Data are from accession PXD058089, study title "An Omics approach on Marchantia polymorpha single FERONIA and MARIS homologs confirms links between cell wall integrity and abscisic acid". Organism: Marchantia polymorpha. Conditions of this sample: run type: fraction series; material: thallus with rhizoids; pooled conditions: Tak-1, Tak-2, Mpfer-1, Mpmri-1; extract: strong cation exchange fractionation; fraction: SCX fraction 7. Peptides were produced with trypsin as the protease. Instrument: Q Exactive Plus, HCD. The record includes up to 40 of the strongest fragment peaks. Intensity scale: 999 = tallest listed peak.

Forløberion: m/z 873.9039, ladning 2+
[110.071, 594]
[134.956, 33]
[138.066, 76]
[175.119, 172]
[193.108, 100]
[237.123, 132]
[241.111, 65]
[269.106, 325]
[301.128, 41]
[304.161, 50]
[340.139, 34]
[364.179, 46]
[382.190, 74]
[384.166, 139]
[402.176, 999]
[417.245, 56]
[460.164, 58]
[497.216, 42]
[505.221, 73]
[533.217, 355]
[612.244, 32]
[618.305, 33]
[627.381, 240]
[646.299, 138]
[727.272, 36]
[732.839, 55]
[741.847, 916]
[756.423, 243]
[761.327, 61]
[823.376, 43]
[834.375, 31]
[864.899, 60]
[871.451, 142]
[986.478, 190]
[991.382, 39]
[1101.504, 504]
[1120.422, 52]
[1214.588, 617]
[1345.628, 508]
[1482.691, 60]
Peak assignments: 175.119 (y_1); 304.161 (y_2); 417.245 (y_3); 627.381 (y_5); 756.423 (y_6); 871.451 (y_7); 986.478 (y_8); 1101.504 (y_9); 1214.588 (y_10); 1345.628 (y_11); 1482.691 (y_12); 741.847 (y_12++); 823.376 (y_13++); 402.176 (b_3); 533.217 (b_4); 646.299 (b_5); 761.327 (b_6); 991.382 (b_8); 1120.422 (b_9); 732.839 (y_12-H2O++); 384.166 (b_3-H2O); 237.123 (a_2); 505.221 (a_4); 618.305 (a_5); 864.899 (precursor-H2O++); 241.111 (int HM-CO); 269.106 (int HM); 301.128 (int YH); 382.190 (int HMI); 497.216 (int HMID); 110.071 (H immonium)
Interpretation: TYHMIDDDEPILER - 99%
Calculated monoisotopic mass: 1745.7931 Da
Mass error: +0.1 ppm
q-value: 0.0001
Measured neutral mass: 1745.793 Da
Stretches of unproven order: P10-I11